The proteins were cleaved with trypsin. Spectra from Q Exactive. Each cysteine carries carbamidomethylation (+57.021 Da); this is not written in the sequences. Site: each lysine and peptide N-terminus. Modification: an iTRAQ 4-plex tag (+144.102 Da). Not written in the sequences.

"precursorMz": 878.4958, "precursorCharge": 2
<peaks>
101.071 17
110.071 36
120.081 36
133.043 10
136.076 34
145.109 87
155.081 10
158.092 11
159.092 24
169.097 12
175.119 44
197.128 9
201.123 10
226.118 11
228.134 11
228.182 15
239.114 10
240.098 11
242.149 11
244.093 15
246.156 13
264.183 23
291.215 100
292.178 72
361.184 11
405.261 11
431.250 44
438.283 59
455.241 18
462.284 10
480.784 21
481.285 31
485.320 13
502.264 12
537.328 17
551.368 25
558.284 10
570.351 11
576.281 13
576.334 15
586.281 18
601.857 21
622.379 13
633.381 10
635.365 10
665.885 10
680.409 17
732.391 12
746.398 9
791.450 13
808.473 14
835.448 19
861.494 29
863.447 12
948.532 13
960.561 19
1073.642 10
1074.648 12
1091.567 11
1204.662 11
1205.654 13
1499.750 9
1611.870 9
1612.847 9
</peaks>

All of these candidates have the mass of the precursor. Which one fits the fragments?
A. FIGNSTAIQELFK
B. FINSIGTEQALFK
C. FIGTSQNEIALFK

A, peptide FIGNSTAIQELFK. b and y ion matches: 11 for A, 5 for B and 6 for C.

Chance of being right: 0.99
Ion assignments:
  101.07 imm. Q
  120.08 imm. F
  145.11 whole tag
  264.18 a1
  291.22 y1
  292.18 b1
  405.26 b2
  438.28 y2
  462.28 b3
  551.37 y3
  576.33 b4
  680.41 y4
  746.40 b6-H2O
  791.45 y5-NH3
  808.47 y5
  835.45 b7
  948.53 b8